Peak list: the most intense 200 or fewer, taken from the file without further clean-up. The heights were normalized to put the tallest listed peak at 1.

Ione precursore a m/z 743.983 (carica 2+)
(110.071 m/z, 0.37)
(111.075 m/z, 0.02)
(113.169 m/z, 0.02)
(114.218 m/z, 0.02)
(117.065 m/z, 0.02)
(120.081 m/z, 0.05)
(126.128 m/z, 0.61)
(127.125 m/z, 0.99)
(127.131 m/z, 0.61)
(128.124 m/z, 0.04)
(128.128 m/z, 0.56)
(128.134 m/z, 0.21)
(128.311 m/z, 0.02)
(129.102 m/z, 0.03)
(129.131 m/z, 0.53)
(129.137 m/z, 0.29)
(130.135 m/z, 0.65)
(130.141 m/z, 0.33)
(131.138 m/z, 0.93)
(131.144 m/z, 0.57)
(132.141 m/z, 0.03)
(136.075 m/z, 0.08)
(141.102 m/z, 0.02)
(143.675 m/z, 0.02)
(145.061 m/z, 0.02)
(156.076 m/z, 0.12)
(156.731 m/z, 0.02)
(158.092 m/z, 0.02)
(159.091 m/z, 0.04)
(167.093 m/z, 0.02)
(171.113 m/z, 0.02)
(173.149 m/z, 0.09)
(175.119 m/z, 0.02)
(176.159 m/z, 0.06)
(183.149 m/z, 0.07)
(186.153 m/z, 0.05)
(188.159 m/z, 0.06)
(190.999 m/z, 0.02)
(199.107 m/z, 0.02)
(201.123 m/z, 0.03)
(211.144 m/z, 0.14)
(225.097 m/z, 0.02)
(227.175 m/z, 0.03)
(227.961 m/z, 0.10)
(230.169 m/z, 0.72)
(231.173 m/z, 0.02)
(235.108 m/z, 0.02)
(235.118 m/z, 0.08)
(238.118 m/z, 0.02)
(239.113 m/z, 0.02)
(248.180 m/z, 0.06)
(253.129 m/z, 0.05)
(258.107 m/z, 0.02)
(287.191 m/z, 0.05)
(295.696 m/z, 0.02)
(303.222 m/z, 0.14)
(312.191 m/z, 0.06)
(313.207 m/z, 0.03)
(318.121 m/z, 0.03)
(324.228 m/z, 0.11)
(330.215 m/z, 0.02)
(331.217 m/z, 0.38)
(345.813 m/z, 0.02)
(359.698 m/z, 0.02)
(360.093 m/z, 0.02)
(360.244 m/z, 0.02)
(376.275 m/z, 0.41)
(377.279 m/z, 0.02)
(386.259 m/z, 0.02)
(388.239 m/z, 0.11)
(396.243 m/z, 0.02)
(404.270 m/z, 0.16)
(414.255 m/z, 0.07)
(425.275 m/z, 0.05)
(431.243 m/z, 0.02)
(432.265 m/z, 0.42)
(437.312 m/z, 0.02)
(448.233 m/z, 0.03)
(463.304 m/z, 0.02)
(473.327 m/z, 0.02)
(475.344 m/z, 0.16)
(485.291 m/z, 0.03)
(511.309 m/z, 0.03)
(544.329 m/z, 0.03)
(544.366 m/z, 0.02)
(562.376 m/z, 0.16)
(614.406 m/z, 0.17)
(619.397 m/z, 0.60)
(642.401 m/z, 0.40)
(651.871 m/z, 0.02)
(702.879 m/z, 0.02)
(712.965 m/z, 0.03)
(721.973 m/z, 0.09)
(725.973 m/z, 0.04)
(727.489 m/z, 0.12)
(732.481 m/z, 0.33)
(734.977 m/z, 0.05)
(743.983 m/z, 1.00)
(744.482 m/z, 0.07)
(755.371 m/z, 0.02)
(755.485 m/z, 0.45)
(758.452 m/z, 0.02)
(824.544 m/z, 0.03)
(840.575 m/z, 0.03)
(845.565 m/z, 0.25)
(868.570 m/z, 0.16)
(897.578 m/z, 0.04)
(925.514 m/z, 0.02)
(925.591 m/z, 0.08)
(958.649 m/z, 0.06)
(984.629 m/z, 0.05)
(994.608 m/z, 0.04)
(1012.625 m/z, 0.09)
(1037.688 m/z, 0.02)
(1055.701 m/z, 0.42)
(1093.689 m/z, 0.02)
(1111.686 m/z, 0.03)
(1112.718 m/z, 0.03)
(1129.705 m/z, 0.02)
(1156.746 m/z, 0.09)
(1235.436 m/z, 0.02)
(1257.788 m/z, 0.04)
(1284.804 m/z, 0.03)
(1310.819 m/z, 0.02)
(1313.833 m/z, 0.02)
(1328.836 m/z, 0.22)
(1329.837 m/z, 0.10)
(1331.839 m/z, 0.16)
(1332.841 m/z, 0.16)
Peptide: [TMT6plex]-TTPLLIGSVK[TMT6plex]
P(correct): 99%
PTMs: a TMT 6/10/11-plex tag on the N-terminus and a TMT 6/10/11-plex tag on K10 | Formula: C63[13C]8H125N13[15N]2O18 | Monoisotopic mass: 1485.9536 Da | Backbone bonds with an ion: 9 of 9 | Neutral mass: 1485.951 Da | Residues whose order the peaks leave open: none
What each peak is: 376.275 = y1, 475.344 = y2, 562.376 = y3, 619.397 = y4, 732.481 = y5, 845.565 = y6, 958.649 = y7, 1055.701 = y8, 1156.746 = y9, 331.217 = b1, 432.265 = b2, 642.401 = b4, 755.485 = b5, 868.570 = b6, 925.591 = b7, 1012.625 = b8, 1111.686 = b9, 544.366 = y3-H2O, 1037.688 = y8-H2O, 414.255 = b2-H2O, 511.309 = b3-H2O, 994.608 = b8-H2O, 1093.689 = b9-H2O, 303.222 = a1, 404.270 = a2, 614.406 = a4, 727.489 = a5, 840.575 = a6, 984.629 = a8, 734.977 = precursor-H2O²⁺, 743.983 = precursor²⁺, 117.065 = int GS-CO, 145.061 = int GS, 171.113 = int IG, 183.149 = int PL-CO, 199.107 = int TP, 211.144 = int PL, 227.175 = int LL, 312.191 = int TPL, 324.228 = int PLL, 425.275 = int TPLL, 437.312 = int PLLI, 230.169 = whole tag, 126.128 = tag reporter, 127.125 = tag reporter, 127.131 = tag reporter, 128.124 = tag reporter, 128.128 = tag reporter, 128.134 = tag reporter, 129.131 = tag reporter, 129.137 = tag reporter, 130.135 = tag reporter, 130.141 = tag reporter, 131.138 = tag reporter, 131.144 = tag reporter, 132.141 = tag reporter iso1, 231.173 = whole tag iso1, 377.279 = y1 iso1, 744.482 = precursor²⁺ iso1

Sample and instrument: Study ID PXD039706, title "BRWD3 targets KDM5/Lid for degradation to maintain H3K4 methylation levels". The biological material was derived from Drosophila melanogaster. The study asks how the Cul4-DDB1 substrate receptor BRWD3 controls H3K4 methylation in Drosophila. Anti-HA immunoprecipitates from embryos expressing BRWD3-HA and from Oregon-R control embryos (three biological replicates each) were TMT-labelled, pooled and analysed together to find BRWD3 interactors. Sample conditions: material: embryos; time: 18-24 h after egg laying; extract: anti-HA immunoprecipitation; mixed conditions: BRWD3-HA IP and Oregon-R control IP, 3 replicates each. Digestion: trypsin. Spectra were acquired by HCD fragmentation; the instrument was Orbitrap Fusion.